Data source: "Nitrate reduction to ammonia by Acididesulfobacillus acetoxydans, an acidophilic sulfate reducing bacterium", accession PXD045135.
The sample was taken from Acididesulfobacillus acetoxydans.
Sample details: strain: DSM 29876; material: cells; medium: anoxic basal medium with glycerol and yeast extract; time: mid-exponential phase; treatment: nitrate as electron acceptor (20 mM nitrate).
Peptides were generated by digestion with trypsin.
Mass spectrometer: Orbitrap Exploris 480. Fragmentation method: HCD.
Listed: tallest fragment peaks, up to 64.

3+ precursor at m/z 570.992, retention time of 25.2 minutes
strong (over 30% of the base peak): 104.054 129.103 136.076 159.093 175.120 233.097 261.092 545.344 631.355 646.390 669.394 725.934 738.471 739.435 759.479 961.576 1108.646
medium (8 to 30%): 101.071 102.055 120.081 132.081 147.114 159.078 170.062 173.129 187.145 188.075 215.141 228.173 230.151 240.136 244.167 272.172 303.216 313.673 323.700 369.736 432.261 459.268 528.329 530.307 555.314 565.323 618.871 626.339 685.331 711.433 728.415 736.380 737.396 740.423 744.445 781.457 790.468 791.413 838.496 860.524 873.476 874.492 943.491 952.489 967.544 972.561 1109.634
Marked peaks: 101.071 = immonium Q | 102.055 = immonium E | 175.120 = y1 | 313.673 = b6++ | 459.268 = y4 | 530.307 = y5 | 555.314 = b5 | 565.323 = precursor-NH3+++ | 626.339 = b6 | 631.355 = y6 | 711.433 = a7 | 739.435 = b7 | 740.423 = y14-H2O++ | 744.445 = y7 | 838.496 = b8 | 873.476 = y8 | 967.544 = b9 | 972.561 = y9
Best match: GRVNQALVELTAANVR
ID confidence: confident
Calculated monoisotopic mass: 1709.9537 Da
Explained intensity: 25%
Bonds covered: 9 of 15
Source protein: Hydantoin utilization protein B (DEACI_1482, A0A8S0W7J1)
Organism: Acididesulfobacillus acetoxydans
Neutral mass: 1709.954 Da
Stretches of unproven order: G1-Q5, A13-V15